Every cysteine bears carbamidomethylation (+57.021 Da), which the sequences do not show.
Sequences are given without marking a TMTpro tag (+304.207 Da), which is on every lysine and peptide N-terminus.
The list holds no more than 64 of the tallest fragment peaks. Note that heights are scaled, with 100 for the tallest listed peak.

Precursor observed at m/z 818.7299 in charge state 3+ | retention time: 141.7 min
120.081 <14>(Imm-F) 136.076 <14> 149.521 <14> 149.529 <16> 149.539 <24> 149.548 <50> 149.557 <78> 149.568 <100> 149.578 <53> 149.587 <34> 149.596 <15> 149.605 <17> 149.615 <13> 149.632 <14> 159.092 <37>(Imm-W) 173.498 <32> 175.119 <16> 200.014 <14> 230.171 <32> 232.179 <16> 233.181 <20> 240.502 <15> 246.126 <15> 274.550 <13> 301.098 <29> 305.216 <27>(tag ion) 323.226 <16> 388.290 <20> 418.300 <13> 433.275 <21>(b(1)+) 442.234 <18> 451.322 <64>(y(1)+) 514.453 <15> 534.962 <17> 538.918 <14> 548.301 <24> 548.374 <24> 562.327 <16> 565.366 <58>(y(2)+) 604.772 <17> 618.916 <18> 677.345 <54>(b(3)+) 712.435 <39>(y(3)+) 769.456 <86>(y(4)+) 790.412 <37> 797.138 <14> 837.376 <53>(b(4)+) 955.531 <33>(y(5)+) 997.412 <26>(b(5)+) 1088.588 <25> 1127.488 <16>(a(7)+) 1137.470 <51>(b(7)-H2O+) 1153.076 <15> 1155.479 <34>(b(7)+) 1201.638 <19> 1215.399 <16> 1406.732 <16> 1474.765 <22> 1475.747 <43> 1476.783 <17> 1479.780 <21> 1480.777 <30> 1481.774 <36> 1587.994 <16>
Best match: QEDCCGTVGTSWGFNK
Match confidence: 0.99
Close rivals: none
Chemical formula: C92[13C]14H162N24[15N]4O34S2 | Mass error: +3.2 ppm | Share of listed intensity explained: 34% | Bonds covered: 10 of 15 | Taxon: Mus musculus | Neutral mass: 2453.168 Da

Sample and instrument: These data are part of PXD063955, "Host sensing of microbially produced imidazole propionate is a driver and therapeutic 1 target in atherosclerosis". Source organism: Mus musculus. The peptides come from proteins digested with trypsin. Which instrument and fragmentation? Orbitrap Fusion and HCD.